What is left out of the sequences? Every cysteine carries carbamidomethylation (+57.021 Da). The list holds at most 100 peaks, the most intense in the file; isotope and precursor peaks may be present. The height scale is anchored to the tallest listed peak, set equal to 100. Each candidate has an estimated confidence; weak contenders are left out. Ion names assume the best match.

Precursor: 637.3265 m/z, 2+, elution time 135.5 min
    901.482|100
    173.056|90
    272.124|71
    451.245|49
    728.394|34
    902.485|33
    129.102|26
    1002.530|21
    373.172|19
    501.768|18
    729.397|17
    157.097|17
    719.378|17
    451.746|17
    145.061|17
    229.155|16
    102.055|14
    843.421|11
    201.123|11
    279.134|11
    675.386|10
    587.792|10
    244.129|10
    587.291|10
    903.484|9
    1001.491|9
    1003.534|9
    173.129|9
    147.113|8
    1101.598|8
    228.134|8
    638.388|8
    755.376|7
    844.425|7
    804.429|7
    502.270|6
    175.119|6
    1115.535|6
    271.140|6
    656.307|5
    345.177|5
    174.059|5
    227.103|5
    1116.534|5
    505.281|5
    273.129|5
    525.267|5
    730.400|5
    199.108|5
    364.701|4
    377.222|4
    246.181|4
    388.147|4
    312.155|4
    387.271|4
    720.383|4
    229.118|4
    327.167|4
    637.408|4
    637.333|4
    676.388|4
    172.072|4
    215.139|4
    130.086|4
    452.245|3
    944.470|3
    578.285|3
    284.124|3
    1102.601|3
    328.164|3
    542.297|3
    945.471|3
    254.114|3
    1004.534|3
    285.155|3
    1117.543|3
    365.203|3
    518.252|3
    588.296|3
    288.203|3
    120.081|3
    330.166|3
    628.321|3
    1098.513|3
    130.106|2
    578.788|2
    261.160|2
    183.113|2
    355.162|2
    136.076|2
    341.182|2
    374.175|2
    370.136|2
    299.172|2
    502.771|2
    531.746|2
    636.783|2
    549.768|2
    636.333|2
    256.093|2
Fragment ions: 147.113 = y1 | 246.181 = y2 | 377.222 = y3 | 505.281 = y4 | 675.386 = y6 | 804.429 = y7 | 901.482 = y8 | 451.245 = y8^2+ | 1002.530 = y9 | 501.768 = y9^2+ | 1101.598 = y10 | 173.056 = b1 | 272.124 = b2 | 373.172 = b3 | 129.102 = y1-18 | 130.086 = y1-17 | 229.155 = y2-17 | 542.297 = y10-18^2+ | 254.114 = b2-18 | 355.162 = b3-18 | 145.061 = a1 | 244.129 = a2 | 345.177 = a3 | 628.321 = parent-18^2+ | 173.129 = internal VT-28 | 183.113 = internal VT-18 | 199.108 = internal TP | 201.123 = internal VT | 227.103 = internal PE | 284.124 = internal PEG | 299.172 = internal GLQ | 525.267 = internal PEGLQ | 656.307 = internal PEGLQM | 102.055 = Imm-E | 130.106 = y1-18 isotope | 174.059 = b1 isotope | 273.129 = b2 isotope | 374.175 = b3 isotope | 451.746 = y8^2+ isotope | 452.245 = y8^2+ 2nd isotope | 502.270 = y9^2+ isotope | 502.771 = y9^2+ 2nd isotope | 676.388 = y6 isotope | 902.485 = y8 isotope | 903.484 = y8 2nd isotope | 1003.534 = y9 isotope | 1004.534 = y9 2nd isotope | 1102.601 = y10 isotope
Ranked matches:
* [Carbamyl]-EVTPEGLQMVK | 0.99
Monoisotopic mass: 1272.6384 Da; Backbone bonds with an ion: 9 of 10; From protein: Bifunctional phosphoribosylaminoimidazole carboxylase/phosphoribosylaminoimidazole succinocarboxamide synthetase (PAICS, P22234); Residues whose order the peaks leave open: G6-L7

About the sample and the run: This sample is of Homo sapiens origin. Sample details: material: cells; strain: 143B.TK- and its rho0 derivative (mixed); method: SILAC labelling, Q Exactive; silac mix: rho0 cells versus parental 143B.TK- cells. Protease used: trypsin. Frag. method: HCD.